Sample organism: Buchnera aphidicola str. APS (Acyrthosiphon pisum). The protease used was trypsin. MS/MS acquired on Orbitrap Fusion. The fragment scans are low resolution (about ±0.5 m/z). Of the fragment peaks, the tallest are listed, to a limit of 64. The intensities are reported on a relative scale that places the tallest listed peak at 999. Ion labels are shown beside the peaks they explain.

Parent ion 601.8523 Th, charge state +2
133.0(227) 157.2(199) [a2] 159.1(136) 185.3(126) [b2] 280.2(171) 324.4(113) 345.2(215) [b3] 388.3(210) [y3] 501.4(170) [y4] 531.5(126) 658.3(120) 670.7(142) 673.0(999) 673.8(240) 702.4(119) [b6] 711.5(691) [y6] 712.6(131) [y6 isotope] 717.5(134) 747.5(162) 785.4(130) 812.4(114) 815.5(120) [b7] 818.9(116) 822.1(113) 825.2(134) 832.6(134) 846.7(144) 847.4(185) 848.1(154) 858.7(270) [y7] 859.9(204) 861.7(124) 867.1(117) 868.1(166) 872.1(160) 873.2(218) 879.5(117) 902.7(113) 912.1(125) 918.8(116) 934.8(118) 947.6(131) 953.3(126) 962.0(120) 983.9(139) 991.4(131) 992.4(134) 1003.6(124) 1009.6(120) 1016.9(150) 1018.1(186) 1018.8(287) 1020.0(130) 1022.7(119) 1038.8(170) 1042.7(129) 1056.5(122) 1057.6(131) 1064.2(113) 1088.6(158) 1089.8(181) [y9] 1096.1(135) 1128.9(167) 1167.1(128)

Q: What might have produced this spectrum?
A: {"IAC(+57.02)FPIILQK": "99%"}

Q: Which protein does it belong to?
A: 2-isopropylmalate synthase (leuA, Q9ZEY8), residues 440 to 449.